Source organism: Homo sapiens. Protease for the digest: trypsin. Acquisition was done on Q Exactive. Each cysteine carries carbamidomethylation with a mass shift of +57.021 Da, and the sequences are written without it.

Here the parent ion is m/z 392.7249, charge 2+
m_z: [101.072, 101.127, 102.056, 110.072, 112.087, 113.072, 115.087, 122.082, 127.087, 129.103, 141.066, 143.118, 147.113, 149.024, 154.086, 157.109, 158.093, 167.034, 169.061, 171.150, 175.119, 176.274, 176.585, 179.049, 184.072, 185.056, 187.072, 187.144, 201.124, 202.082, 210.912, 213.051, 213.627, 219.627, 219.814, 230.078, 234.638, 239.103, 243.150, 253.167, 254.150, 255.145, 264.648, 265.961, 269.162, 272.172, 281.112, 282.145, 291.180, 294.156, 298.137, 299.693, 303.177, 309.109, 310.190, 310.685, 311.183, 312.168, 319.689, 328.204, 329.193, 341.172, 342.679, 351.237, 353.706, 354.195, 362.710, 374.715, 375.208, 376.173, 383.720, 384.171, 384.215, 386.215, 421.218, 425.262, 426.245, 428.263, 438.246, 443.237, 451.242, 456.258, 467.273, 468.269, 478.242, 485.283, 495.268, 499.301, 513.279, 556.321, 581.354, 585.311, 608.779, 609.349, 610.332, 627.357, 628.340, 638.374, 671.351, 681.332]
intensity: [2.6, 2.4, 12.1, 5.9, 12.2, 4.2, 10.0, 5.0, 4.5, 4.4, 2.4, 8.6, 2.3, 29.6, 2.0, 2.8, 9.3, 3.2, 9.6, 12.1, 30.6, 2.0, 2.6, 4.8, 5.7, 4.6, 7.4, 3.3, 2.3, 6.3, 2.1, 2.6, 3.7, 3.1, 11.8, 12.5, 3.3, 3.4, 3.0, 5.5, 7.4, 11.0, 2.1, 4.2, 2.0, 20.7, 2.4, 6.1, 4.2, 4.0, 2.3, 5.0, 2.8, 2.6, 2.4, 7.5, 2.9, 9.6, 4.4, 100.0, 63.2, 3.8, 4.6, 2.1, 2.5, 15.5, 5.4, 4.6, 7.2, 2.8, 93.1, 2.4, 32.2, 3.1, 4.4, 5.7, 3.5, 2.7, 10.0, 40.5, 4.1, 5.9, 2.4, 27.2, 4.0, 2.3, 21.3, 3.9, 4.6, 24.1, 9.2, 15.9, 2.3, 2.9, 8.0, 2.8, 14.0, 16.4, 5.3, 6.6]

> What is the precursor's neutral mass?
The neutral mass is 783.435 Da, from (m/z − 1.00728) × 2.

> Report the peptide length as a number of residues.
Length: 7 residues.

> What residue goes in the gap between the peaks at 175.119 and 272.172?
Peak-to-peak difference 97.053; matches proline (P), residue mass 97.053.

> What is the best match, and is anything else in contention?
  EGLRGPR | highly likely, 90%
  TRAPSPR | less likely, 5%
More than one sequence is compatible with the scan.

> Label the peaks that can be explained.
175.119 y1
272.172 y2
329.193 y3
243.150 y4^2
299.693 y5^2
328.204 y6^2
187.072 b2
456.258 b4
513.279 b5
610.332 b6
157.109 y1-H2O
158.093 y1-NH3
255.145 y2-NH3
311.183 y3-H2O
312.168 y3-NH3
468.269 y4-NH3
234.638 y4-NH3^2
581.354 y5-NH3
291.180 y5-NH3^2
638.374 y6-NH3
319.689 y6-NH3^2
169.061 b2-H2O
282.145 b3-H2O
438.246 b4-H2O
219.627 b4-H2O^2
495.268 b5-H2O
102.056 a1
428.263 a4
485.283 a5
383.720 precursor-H2O^2
384.215 precursor-NH3^2
112.087 R-NH3 immonium

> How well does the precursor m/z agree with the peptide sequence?
The deviation from the calculated m/z of 392.7248 is +0.1 ppm.